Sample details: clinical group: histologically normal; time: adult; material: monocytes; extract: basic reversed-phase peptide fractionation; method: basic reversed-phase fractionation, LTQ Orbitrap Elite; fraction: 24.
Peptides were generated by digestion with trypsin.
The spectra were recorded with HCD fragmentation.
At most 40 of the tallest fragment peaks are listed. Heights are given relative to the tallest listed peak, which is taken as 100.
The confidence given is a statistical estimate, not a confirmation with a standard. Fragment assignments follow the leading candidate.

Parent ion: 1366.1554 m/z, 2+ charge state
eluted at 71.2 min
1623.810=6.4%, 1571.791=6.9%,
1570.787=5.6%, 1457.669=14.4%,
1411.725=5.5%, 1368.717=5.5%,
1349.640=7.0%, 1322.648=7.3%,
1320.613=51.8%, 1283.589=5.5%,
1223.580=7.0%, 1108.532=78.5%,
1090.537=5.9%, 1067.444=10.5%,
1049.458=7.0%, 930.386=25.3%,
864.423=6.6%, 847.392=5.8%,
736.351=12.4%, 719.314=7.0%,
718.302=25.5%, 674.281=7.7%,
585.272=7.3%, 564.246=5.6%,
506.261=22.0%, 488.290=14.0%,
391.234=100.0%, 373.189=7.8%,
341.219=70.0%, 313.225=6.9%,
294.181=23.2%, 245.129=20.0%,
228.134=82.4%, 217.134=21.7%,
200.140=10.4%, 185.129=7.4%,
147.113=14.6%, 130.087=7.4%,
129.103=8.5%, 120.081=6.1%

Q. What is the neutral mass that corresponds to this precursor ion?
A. 2730.296 Da [(m/z − 1.00728) × 2].

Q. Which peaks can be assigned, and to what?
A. immonium F (120.08), y_1-H2O (129.10), y_1-NH3 (130.09), y_1 (147.11), a_2 (200.14), internal-PF-CO (217.13), b_2 (228.13), internal-PF (245.13), y_2 (294.18), a_3 (313.23), b_3 (341.22), internal-PFQ (373.19), y_3 (391.23), b_4 (488.29), y_4 (506.26), internal-PFQTED (718.30), y_6 (736.35), y_9 (1108.53), y_11 (1320.61), y_12 (1457.67)

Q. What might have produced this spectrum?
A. [Carbamyl]-ALLFSNNTQELHPDPFQTEDPFK
Match confidence: 0.99
Not ruled out: n/a

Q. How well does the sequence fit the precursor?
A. The computed m/z is 1366.1536; the error is therefore +1.3 ppm.